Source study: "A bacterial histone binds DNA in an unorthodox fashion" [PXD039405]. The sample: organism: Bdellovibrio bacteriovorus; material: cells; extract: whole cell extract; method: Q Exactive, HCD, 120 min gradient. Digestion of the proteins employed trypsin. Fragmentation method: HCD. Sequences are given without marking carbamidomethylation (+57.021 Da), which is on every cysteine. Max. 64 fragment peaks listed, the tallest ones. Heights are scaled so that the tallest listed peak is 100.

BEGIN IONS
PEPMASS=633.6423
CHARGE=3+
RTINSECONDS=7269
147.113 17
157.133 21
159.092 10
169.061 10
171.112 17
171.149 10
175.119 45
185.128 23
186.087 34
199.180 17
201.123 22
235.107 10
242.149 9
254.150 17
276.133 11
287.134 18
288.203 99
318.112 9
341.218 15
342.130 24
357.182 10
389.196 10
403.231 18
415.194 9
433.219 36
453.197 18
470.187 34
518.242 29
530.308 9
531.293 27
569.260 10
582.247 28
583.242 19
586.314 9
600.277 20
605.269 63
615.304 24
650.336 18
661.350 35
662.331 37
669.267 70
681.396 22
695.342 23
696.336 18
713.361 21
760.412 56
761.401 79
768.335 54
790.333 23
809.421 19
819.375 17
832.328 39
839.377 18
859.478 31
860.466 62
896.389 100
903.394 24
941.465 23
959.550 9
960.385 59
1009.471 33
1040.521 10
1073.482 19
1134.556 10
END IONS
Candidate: GQTGQQLLLGAYSEMM(ox)R, weak, 50%; else GQTGQQLLLGAYSEM(ox)MR, weak, 45%
The peaks do not settle the modification site.
From protein: succinate dehydrogenase (sdhA, A0A150WD54) | Protein positions: 162-178 | Species: Bdellovibrio bacteriovorus | Measured neutral mass: 1897.905 Da
Peak identities (first sequence): 169.061 is b(2)-NH3, 175.119 is y(1), 186.087 is b(2), 242.149 is int(LGA), 287.134 is b(3), 389.196 is y(3)-CH4SO, 415.194 is int(QTGQ), 453.197 is y(3), 518.242 is y(4)-CH4SO, 582.247 is y(4), 583.242 is b(6)-NH3, 600.277 is b(6), 605.269 is y(5)-CH4SO, 650.336 is y(11)²⁺, 669.267 is y(5), 695.342 is b(7)-H2O, 696.336 is b(7)-NH3, 713.361 is b(7), 768.335 is y(6)-CH4SO, 809.421 is b(8)-NH3, 832.328 is y(6), 839.377 is y(7)-CH4SO, 960.385 is y(8), 1073.482 is y(9)